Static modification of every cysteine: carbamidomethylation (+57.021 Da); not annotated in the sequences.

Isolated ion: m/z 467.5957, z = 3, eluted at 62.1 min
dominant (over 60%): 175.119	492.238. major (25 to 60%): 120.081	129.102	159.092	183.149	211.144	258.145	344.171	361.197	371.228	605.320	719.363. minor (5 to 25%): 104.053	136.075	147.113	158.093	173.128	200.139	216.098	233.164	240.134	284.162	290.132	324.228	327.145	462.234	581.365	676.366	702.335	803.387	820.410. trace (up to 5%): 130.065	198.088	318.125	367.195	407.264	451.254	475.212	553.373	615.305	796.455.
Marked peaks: y1 +R at 175.119; y2 +W at 361.197; y3 +M at 492.238; y4 +I at 605.320; y5 +N at 719.363; y6 +T at 820.410; b2 +KE at 258.145; b5 +PLI at 581.365; b7 +TN at 796.455; y1-NH3 at 158.093; y2-NH3 at 344.171; y3-NH3 at 475.212; y5-NH3 at 702.335; y6-NH3 at 803.387; b2-H2O at 240.134; b4-NH3 at 451.254; a5 at 553.373; int PL-CO at 183.149; int TN-H2O at 198.088; int PL at 211.144; int TN at 216.098; int MW-CO at 290.132; int MW at 318.125; int PLI at 324.228; immonium M at 104.053; immonium W at 159.092
Putative peptide: KEPLITNIMWR
Estimated probability: 99%
Alternatives: none
Elemental formula: C64H105N17O16S
Theoretical neutral mass: 1399.7646 Da
Precursor error: +0.5 ppm
Bond coverage: 7 of 10
Observed mass: 1399.765 Da
Order not fixed by the main ion series: K1-E2, P3-I5

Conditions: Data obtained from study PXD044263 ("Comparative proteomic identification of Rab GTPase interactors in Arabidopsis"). The analysed material came from Arabidopsis thaliana. Sample details: strain: Col-0; material: roots; treatment: naphthyl acetic acid; dose: 5 µM; time: 3 days after treatment (17 days growth); medium: 0.3x Murashige and Skoog, 1% sucrose, liquid; extract: anti-GFP co-immunoprecipitation of crosslinked microsomes. The proteins underwent trypsin digestion. Spectrometer: Q Exactive.